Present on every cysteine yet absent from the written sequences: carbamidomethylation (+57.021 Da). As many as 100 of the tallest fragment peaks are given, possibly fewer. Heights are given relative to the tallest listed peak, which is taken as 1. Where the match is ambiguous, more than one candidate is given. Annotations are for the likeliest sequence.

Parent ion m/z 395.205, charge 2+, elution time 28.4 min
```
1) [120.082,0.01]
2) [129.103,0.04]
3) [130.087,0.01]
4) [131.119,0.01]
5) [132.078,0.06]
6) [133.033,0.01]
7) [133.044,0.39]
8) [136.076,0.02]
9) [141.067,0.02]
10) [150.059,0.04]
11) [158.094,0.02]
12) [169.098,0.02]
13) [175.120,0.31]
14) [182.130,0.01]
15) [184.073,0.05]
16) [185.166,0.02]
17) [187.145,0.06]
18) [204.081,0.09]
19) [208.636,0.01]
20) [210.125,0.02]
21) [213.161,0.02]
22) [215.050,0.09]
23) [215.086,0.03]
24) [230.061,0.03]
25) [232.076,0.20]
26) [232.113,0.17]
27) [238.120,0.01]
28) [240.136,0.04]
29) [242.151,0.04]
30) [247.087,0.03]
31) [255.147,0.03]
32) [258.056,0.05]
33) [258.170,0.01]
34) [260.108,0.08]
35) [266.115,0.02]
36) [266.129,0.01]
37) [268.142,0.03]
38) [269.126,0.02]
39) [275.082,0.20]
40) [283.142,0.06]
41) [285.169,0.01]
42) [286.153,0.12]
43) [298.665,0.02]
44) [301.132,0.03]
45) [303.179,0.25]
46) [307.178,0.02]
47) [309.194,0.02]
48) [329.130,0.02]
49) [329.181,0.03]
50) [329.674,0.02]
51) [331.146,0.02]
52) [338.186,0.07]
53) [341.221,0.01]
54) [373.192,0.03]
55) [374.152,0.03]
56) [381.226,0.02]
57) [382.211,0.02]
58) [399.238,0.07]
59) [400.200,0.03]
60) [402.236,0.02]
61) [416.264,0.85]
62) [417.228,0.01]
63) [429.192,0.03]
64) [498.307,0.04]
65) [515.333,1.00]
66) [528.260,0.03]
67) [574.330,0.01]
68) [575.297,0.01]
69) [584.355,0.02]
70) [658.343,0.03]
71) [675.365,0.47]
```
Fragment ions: y1+ +R at 175.120 | y3+ +AG at 303.179 | y4+ +I at 416.264 | y4++ at 208.636 | y5+ +V at 515.333 | y5++ at 258.170 | y6+ +C at 675.365 | y6++ at 338.186 | b2+ +NC at 275.082 | b3+ +V at 374.152 | y1-NH3+ at 158.094 | y3-H2O+ at 285.169 | y3-NH3+ at 286.153 | y4-NH3+ at 399.238 | y5-NH3+ at 498.307 | y6-NH3+ at 658.343 | y6-NH3++ at 329.674 | b2-NH3+ at 258.056 | a2+ at 247.087 | int. VI-CO at 185.166 | int. VI at 213.161 | int. CV-CO at 232.113 | int. IAG at 242.151 | int. CV at 260.108 | int. VIAG at 341.221 | int. CVI at 373.192 | imm C(cam) at 133.044
Best match: NCVIAGR (leaning); alternatively NCIVAGR (doubtful)
Two adjacent residues could be the other way round.
Precursor neutral mass: 788.395 Da

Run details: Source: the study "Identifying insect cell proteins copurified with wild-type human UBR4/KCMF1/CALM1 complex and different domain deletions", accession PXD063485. Sample origin: Trichoplusia ni. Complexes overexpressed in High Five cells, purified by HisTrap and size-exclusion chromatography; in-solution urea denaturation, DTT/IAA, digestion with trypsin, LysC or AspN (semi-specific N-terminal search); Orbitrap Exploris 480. Experimental condition: strain: High Five cells; material: purified recombinant human UBR4/KCMF1/CALM1 complex with copurified insect proteins; extract: HisTrap affinity and size-exclusion purification. Proteins were cut into peptides with trypsin. Acquisition: HCD on Orbitrap Exploris 480.